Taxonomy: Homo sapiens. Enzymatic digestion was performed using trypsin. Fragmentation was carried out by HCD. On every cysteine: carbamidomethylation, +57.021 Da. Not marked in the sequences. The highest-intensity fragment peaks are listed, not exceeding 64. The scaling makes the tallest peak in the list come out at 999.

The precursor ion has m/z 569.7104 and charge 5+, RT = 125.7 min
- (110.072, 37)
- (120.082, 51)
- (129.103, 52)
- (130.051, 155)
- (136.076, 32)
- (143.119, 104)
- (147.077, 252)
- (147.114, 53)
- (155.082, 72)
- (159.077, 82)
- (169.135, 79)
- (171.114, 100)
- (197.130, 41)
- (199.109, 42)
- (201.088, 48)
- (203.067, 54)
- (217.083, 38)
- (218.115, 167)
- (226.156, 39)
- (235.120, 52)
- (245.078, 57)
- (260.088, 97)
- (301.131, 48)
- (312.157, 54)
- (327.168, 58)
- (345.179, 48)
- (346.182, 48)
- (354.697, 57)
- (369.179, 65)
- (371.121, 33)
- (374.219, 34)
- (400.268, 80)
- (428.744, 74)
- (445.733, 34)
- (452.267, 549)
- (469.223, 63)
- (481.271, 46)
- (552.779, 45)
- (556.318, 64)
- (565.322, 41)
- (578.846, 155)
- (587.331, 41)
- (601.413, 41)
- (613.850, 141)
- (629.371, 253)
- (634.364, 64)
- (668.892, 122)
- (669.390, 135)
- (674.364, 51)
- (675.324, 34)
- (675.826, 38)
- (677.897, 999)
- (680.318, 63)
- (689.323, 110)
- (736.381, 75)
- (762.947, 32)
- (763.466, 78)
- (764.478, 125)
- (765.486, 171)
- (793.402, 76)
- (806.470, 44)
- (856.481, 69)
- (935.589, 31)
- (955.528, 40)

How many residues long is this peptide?
Its length is 27 residues.

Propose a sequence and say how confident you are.
- APHYPGIGPVDESGIPTAIRTTVDRPK (confident, 99%)

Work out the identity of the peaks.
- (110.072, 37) [immonium H]
- (120.082, 51) [unassigned]
- (129.103, 52) [y1-H2O]
- (130.051, 155) [unassigned]
- (136.076, 32) [immonium Y]
- (143.119, 104) [internal-GI-CO]
- (147.077, 252) [unassigned]
- (147.114, 53) [y1]
- (155.082, 72) [internal-PG]
- (159.077, 82) [unassigned]
- (169.135, 79) [internal-PV-CO]
- (171.114, 100) [internal-GI]
- (197.130, 41) [internal-PV]
- (199.109, 42) [internal-PT]
- (201.088, 48) [unassigned]
- (203.067, 54) [unassigned]
- (217.083, 38) [internal-ES]
- (218.115, 167) [unassigned]
- (226.156, 39) [y2-H2O]
- (235.120, 52) [internal-PH]
- (245.078, 57) [internal-DE]
- (260.088, 97) [unassigned]
- (301.131, 48) [internal-HY]
- (312.157, 54) [internal-PVD]
- (327.168, 58) [unassigned]
- (345.179, 48) [unassigned]
- (346.182, 48) [unassigned]
- (354.697, 57) [unassigned]
- (369.179, 65) [internal-GPVD]
- (371.121, 33) [unassigned]
- (374.219, 34) [unassigned]
- (400.268, 80) [y3]
- (428.744, 74) [unassigned]
- (445.733, 34) [b9++]
- (452.267, 549) [y12+++]
- (469.223, 63) [b4]
- (481.271, 46) [unassigned]
- (552.779, 45) [b11++]
- (556.318, 64) [unassigned]
- (565.322, 41) [unassigned]
- (578.846, 155) [y10++]
- (587.331, 41) [unassigned]
- (601.413, 41) [unassigned]
- (613.850, 141) [unassigned]
- (629.371, 253) [y11++]
- (634.364, 64) [unassigned]
- (668.892, 122) [y12-H2O++]
- (669.390, 135) [y12-NH3++]
- (674.364, 51) [unassigned]
- (675.324, 34) [unassigned]
- (675.826, 38) [unassigned]
- (677.897, 999) [y12++]
- (680.318, 63) [b14-H2O++]
- (689.323, 110) [b14++]
- (736.381, 75) [b7]
- (762.947, 32) [y14++]
- (763.466, 78) [unassigned]
- (764.478, 125) [unassigned]
- (765.486, 171) [unassigned]
- (793.402, 76) [b8]
- (806.470, 44) [y15++]
- (856.481, 69) [unassigned]
- (935.589, 31) [unassigned]
- (955.528, 40) [y8-NH3]

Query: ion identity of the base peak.
m/z 677.897 is assigned as y12++, that is, the last 12 residues (PTAIRTTVDRPK), charge 2+.